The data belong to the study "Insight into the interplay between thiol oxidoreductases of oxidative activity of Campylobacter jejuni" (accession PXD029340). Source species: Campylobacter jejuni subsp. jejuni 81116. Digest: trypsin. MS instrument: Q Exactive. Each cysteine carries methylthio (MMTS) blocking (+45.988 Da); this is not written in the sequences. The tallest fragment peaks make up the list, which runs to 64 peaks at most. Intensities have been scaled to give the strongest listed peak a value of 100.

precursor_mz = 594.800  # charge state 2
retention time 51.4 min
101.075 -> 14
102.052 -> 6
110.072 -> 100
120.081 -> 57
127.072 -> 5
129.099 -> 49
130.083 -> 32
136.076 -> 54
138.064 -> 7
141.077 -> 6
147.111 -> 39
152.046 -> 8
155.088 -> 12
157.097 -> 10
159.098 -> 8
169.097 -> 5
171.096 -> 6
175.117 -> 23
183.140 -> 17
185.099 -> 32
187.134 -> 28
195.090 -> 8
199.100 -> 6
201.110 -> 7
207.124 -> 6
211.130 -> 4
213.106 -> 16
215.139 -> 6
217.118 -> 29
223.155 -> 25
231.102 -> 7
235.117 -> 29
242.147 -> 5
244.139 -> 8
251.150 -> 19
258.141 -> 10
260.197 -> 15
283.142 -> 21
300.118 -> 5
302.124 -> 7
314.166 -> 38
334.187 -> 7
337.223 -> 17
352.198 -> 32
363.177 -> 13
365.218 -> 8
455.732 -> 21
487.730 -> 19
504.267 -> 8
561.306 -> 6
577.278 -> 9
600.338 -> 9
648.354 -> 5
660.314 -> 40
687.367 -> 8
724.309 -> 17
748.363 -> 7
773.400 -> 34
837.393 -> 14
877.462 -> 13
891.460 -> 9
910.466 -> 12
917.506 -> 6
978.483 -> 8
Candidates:
1) TLHIM(ox)AEAMR (probable, 90%)
Mods: oxidation on M5
Explained intensity: 29%
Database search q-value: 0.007
Peaks accounted for: 110.072 is immonium H, 175.117 is y1, 215.139 is b2, 334.187 is b3-H2O, 352.198 is b3, 455.732 is y8-CH4SO²⁺, 487.730 is y8²⁺, 577.278 is y5, 660.314 is y6-CH4SO, 724.309 is y6, 773.400 is y7-CH4SO, 837.393 is y7